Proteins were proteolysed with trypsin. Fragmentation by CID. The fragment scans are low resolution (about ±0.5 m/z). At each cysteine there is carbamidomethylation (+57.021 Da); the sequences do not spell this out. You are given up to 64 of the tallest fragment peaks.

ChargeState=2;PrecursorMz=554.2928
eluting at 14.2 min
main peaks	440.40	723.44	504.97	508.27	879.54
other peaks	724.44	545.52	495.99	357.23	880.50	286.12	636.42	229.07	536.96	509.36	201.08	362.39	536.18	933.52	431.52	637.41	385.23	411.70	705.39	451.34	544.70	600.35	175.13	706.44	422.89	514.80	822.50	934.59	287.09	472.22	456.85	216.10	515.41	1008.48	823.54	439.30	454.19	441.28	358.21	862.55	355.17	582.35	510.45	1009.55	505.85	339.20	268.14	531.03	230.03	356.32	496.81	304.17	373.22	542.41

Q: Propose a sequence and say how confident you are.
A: VEGVSKGFER
Confidence: confident, 99%

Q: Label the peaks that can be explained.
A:
175.13 y1
304.17 y2
451.34 y3
508.27 y4
636.42 y5
723.44 y6
362.39 y6^2+
822.50 y7
411.70 y7^2+
879.54 y8
440.40 y8^2+
504.97 y9^2+
229.07 b2
286.12 b3
385.23 b4
472.22 b5
600.35 b6
933.52 b9
705.39 y6-H2O
495.99 y9-H2O^2+
201.08 a2
357.23 a4
545.52 precursor-H2O^2+
509.36 y4 isotope
637.41 y5 isotope
724.44 y6 isotope
880.50 y8 isotope
934.59 b9 isotope

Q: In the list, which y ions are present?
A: y1, y2, y3, y4, y5, y6, y7, y8 and y9.